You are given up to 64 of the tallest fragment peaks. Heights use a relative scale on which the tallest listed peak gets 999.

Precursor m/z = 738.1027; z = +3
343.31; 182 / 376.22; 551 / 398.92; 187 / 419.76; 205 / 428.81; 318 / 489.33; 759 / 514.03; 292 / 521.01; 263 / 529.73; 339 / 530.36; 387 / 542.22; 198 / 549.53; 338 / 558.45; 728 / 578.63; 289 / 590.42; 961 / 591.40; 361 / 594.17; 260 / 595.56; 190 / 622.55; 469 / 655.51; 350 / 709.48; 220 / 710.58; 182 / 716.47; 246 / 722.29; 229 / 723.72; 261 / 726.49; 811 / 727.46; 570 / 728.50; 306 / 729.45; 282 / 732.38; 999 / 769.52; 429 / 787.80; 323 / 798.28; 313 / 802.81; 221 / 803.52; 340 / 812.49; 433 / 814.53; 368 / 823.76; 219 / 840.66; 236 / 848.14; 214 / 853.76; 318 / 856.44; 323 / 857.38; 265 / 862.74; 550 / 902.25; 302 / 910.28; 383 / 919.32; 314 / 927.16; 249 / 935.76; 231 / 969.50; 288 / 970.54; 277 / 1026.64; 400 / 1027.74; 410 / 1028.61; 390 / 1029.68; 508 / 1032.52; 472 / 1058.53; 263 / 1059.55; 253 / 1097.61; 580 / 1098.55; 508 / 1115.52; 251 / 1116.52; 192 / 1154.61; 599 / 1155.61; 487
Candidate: (tmt)-IQALNSLGAGPFSHTIK(tmt)
Est. probability: 0.99
Modifications: a TMT 6/10/11-plex tag on the N-terminus and a TMT 6/10/11-plex tag on K17
Calculated mass: 2211.2781 Da
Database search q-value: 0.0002
From protein: Fibronectin type-III domain-containing protein 3A (Fndc3a, Q8BX90)
Protein's organism: Mus musculus
Peak annotations: 343.31 is b1; 376.22 is y1; 489.33 is y2; 514.03 is b8^2; 542.22 is b3; 549.53 is b9^2; 558.45 is y8^2; 590.42 is y3; 591.40 is y3+i; 594.17 is y9^2; 622.55 is y10^2; 655.51 is b4; 709.48 is y4-H2O; 722.29 is y12^2; 727.46 is y4; 728.50 is y4+i; 732.38 is parent-H2O^3; 769.52 is b5; 814.53 is y5; 856.44 is b6; 862.74 is b15^2; 919.32 is b16^2; 935.76 is y16^2; 969.50 is b7; 1026.64 is b8; 1058.53 is y7; 1097.61 is b9; 1098.55 is b9+i; 1115.52 is y8; 1116.52 is y8+i; 1154.61 is b10; 1155.61 is b10+i

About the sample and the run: The sample derives from Mus musculus. The proteins had been digested by trypsin. Instrument: LTQ Orbitrap Velos, CID. Fragment m/z values are accurate only to about 0.5.